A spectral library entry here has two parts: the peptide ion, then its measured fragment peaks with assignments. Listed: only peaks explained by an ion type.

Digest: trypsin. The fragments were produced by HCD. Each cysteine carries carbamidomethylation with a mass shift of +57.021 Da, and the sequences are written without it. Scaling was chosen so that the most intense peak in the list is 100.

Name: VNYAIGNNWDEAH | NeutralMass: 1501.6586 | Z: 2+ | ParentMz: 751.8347
Product m/z	Int. [%]	label
156.077	27	y1
186.123	5	a2
197.091	17	b2-NH3
207.111	4	internal YA-CO
214.118	100	b2
227.114	19	y2
235.107	15	internal YA
250.118	6	internal NY-CO
278.113	14	internal NY
285.157	6	internal IGN
338.146	7	y3-H2O
349.150	27	internal NYA
356.155	4	y3
377.184	50	b3
448.222	25	b4
471.184	18	y4
657.262	16	y5
771.318	13	y6
885.342	9	y7
942.370	68	y8
1055.457	40	y9
1126.494	28	y10
Chance of being right: 99%

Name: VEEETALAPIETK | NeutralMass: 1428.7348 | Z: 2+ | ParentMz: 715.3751
Product m/z	Int. [%]	label
183.149	6	internal PI-CO
201.124	44	a2
211.144	6	internal PI
213.087	7	internal ET-H2O
229.119	47	b2
231.098	10	internal ET
241.082	12	internal EE-H2O
248.161	15	y2
259.092	19	internal EE
340.188	16	internal PIE
358.161	16	b3
370.126	5	internal EEE-H2O
377.202	13	y3
388.135	6	internal EEE
411.225	8	internal APIE
441.236	10	internal PIET
487.206	3	b4
569.330	3	y5-H2O
587.340	100	y5
588.256	3	b5
640.361	3	y6-H2O
641.283	5	b6-H2O
658.377	56	y6
659.287	3	b6
771.461	40	y7
842.499	33	y8
943.547	35	y9
1072.593	13	y10
1201.635	18	y11
Chance of being right: 99%

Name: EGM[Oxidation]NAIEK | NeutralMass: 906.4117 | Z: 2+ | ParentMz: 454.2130
Product m/z	Int. [%]	label
147.112	72	y1
258.145	100	y2-H2O
276.154	79	y2
316.094	65	b3-H2O
389.240	47	y3
430.139	34	b4-H2O
431.127	10	b4-NH3
460.276	42	y4
501.176	68	b5-H2O
557.295	11	y5-NH3
574.316	63	y5
Chance of being right: 99%

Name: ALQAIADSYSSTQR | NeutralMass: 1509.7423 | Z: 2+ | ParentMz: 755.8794
Product m/z	Int. [%]	label
157.133	23	a2
175.119	12	y1
185.128	16	b2
200.103	11	internal QA
313.186	52	b3
384.223	53	b4
578.285	16	y5
654.816	14	y12-H2O++
828.387	45	y7
943.414	56	y8
1014.456	100	y9
1127.535	44	y10
1198.577	42	y11
Chance of being right: 99%

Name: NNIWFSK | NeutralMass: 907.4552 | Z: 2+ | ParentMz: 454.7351
Product m/z	Int. [%]	label
147.113	35	y1
159.092	39	W immonium
201.098	7	a2
212.066	38	b2-NH3
216.134	19	y2-H2O
229.093	53	b2
234.145	96	y2
300.171	18	internal IW
306.160	18	internal WF-CO
325.150	17	b3-NH3
334.156	10	internal WF
342.178	13	b3
363.201	8	y3-H2O
381.214	100	y3
421.189	10	internal WFS
550.268	12	y4-NH3
567.292	100	y4
680.382	30	y5
794.419	8	y6
Chance of being right: 99%